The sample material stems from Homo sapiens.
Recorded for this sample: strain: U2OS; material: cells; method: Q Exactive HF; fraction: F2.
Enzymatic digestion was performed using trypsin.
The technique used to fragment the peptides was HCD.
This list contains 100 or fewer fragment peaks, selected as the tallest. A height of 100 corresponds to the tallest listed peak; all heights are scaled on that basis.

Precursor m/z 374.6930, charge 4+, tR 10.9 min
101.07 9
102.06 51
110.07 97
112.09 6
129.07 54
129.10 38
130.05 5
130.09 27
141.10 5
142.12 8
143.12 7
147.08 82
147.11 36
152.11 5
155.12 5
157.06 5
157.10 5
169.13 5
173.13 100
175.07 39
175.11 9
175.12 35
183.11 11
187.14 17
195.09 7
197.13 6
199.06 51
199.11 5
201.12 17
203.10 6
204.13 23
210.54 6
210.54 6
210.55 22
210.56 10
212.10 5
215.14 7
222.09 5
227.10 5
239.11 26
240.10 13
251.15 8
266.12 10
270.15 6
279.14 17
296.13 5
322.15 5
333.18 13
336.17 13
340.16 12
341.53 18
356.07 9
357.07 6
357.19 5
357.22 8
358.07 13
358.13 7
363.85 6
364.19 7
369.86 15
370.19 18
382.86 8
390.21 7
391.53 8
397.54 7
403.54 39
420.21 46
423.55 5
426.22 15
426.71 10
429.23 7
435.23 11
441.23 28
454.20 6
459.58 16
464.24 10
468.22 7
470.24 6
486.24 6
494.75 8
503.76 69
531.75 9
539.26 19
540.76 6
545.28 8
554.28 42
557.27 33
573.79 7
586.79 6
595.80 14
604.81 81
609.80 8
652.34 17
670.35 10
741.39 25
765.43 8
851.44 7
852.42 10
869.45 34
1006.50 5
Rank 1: SSLTTHQAIHSGEK, probability 99%
Molecular formula: C62H102N20O23 | Mass error: +0.1 ppm | Share of listed intensity explained: 71% | Protein: Zinc finger protein 160 (ZNF160, Q9HCG1) | Observed mass: 1494.743 Da | Stretches of unproven order: G12-E13
Explained peaks:
- imm Q, 101.07
- imm E, 102.06
- imm H, 110.07
- y1-H2O, 129.10
- y1-NH3, 130.09
- a2, 147.08
- y1, 147.11
- b2-H2O, 157.06
- internal-SL-CO, 173.13
- b2, 175.07
- internal-TT-CO, 175.11
- internal-SL-H2O, 183.11
- internal-LT-CO, 187.14
- internal-LT-H2O, 197.13
- internal-SL, 201.12
- internal-TT, 203.10
- internal-LT, 215.14
- internal-TH, 239.11
- internal-IH, 251.15
- internal-HQ, 266.12
- b3-H2O, 270.15
- y5^2+, 279.14
- internal-TTH-H2O, 322.15
- y3, 333.18
- y9^3+, 336.17
- internal-TTH, 340.16
- y10^3+, 369.86
- p-H2O^4+, 370.19
- y11^3+, 403.54
- y4, 420.21
- y8-H2O^2+, 426.22
- y8-NH3^2+, 426.71
- y8^2+, 435.23
- y12^3+, 441.23
- internal-TTHQ, 468.22
- b9^2+, 470.24
- y9-H2O^2+, 494.75
- y9^2+, 503.76
- y5-H2O, 539.26
- y10-H2O^2+, 545.28
- y10^2+, 554.28
- y5, 557.27
- b11-NH3^2+, 573.79
- y11-H2O^2+, 595.80
- y11^2+, 604.81
- y6-H2O, 652.34
- y6, 670.35
- y7, 741.39
- y8-H2O, 851.44
- y8-NH3, 852.42
- y8, 869.45
- y9, 1006.50